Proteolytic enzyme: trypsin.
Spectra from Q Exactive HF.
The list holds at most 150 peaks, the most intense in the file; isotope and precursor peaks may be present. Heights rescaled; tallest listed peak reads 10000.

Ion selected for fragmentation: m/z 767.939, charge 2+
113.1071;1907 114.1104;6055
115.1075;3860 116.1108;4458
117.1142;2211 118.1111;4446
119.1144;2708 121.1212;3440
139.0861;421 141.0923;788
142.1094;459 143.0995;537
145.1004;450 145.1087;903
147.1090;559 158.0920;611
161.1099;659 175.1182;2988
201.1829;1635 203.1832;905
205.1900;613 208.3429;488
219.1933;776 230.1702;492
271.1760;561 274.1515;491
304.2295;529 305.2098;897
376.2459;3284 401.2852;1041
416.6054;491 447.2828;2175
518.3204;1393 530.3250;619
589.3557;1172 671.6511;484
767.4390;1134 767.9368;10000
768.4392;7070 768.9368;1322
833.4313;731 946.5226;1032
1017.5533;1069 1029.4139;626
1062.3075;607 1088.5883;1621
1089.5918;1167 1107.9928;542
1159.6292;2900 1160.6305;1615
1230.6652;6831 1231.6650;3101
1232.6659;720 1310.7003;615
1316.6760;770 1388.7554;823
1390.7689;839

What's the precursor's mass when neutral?
The m/z less the proton mass (1.00728), all multiplied by 2, is 1533.863 Da.

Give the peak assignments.
113.1071 reporter ion; 114.1104 reporter ion; 115.1075 reporter ion; 116.1108 reporter ion; 117.1142 reporter ion; 118.1111 reporter ion; 119.1144 reporter ion; 121.1212 reporter ion; 158.0920 y1-NH3; 175.1182 y1; 271.1760 y2-NH3; 305.2098 intact tag; 376.2459 b1; 401.2852 y3; 447.2828 b2; 518.3204 b3; 530.3250 y4; 589.3557 b4; 767.9368 p²⁺; 768.4392 p²⁺ 13C; 768.9368 p²⁺ 13C2; 833.4313 y7; 946.5226 y8; 1017.5533 y9; 1088.5883 y10; 1089.5918 y10 13C; 1159.6292 y11; 1160.6305 y11 13C

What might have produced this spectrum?
(+304.21)-AAAALSSEELIR - near certain

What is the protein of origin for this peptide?
Ornithine aminotransferase (LOC123122724, A0A3B6MXE9), residues 34 to 45.

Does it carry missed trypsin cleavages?
The peptide contains none.